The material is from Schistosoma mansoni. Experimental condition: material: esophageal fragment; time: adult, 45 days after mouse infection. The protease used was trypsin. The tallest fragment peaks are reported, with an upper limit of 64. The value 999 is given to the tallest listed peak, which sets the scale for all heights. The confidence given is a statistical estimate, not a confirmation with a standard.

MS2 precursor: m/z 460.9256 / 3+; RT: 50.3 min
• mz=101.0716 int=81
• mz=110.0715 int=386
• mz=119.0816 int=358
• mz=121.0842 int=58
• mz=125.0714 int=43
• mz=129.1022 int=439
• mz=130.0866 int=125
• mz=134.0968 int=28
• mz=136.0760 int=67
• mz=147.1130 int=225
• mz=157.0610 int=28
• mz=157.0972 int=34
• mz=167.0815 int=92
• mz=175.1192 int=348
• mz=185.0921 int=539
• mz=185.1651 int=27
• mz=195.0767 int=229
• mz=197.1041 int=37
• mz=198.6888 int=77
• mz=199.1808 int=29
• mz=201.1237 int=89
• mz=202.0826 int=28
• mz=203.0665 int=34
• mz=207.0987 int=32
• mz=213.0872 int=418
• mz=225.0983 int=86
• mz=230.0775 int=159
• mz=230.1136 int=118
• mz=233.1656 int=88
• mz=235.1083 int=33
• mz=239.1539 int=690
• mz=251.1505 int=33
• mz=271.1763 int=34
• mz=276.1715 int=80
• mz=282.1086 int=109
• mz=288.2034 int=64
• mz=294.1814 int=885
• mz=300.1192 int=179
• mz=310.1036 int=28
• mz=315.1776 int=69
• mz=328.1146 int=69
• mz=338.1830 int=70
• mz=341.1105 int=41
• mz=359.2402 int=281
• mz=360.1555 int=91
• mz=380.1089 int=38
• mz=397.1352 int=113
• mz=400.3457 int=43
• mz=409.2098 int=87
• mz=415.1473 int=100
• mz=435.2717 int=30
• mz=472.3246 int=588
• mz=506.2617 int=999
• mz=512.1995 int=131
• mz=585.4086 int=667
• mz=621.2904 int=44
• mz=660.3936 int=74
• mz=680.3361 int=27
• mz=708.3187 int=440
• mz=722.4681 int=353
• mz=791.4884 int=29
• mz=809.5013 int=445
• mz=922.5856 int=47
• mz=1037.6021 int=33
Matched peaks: y_1 +R at 175.1192; y_2 +L at 288.2034; y_3 +A at 359.2402; y_4 +I at 472.3246; y_5 +L at 585.4086; y_6 +H at 722.4681; y_7 +S at 809.5013; y_8 +L at 922.5856; y_9 +D at 1037.6021; b_2 +TQ at 230.1136; y_2-NH3 at 271.1763; y_7-H2O at 791.4884; b_2-NH3 at 213.0872; LSH internal at 338.1830; HLIA internal at 435.2717; Imm-Q at 101.0716; Imm-H at 110.0715
Candidate: TQNDLSHLIALR
Certainty: 0.99
PTMs: none
Monoisotopic mass: 1379.7521 Da
Mass error: +2.1 ppm
Share of listed intensity explained: 35%
Species: Schistosoma mansoni
Precursor neutral mass: 1379.755 Da